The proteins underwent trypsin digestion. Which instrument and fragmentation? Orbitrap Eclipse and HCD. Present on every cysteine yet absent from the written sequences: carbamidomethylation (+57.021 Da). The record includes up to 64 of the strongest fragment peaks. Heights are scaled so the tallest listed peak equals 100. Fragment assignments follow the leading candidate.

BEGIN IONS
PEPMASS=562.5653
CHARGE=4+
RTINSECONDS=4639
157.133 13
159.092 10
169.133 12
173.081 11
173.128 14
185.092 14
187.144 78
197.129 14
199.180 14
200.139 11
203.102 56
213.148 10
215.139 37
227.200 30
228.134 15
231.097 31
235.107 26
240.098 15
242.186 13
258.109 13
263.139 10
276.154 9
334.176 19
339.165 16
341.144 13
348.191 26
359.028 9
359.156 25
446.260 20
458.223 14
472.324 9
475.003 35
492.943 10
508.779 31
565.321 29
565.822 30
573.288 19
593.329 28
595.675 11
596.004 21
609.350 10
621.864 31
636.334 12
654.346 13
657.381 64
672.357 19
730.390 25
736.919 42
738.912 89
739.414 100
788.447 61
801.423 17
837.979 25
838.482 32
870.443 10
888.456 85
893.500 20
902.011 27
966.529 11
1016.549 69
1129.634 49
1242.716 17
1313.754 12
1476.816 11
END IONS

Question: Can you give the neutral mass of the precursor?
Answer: Take the m/z, subtract 1.00728, multiply what remains by 4, and you get 2246.232 Da.

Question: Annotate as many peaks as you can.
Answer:
276.154  y2
446.260  y4
593.329  y5
730.390  y6
801.423  y7
888.456  y8
1016.549  y9
508.779  y9++
1129.634  y10
565.321  y10++
1242.716  y11
621.864  y11++
1313.754  y12
657.381  y12++
1476.816  y13
738.912  y13++
492.943  y13+++
788.447  y14++
837.979  y15++
902.011  y16++
966.529  y17++
215.139  b2
573.288  b5
672.357  b6
870.443  y8-H2O
893.500  y16-NH3++
197.129  b2-H2O
654.346  b6-H2O
187.144  a2
185.092  int(TT-H2O)
200.139  int(QV-CO)
203.102  int(TT)
228.134  int(QV)
231.097  int(TE)
235.107  int(YA)
240.098  int(EQ-H2O)
242.186  int(IK)
258.109  int(EQ)
263.139  int(VY)
334.176  int(VYA)
341.144  int(TEQ-H2O)
348.191  int(YAI)
359.156  int(TEQ)
458.223  int(TEQV)
565.822  y10++ isotope
739.414  y13++ isotope
838.482  y15++ isotope

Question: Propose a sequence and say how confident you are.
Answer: LTTEQVVYAIIKSAHFGLEK, probability 0.99

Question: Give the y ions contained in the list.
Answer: y2, y4, y5, y6, y7, y8, y9, y10, y11, y12, y13, y14, y15, y16 and y17.

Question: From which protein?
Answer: LD23647p (Dmel\CG5787, Q9VK59), residues 814 to 833.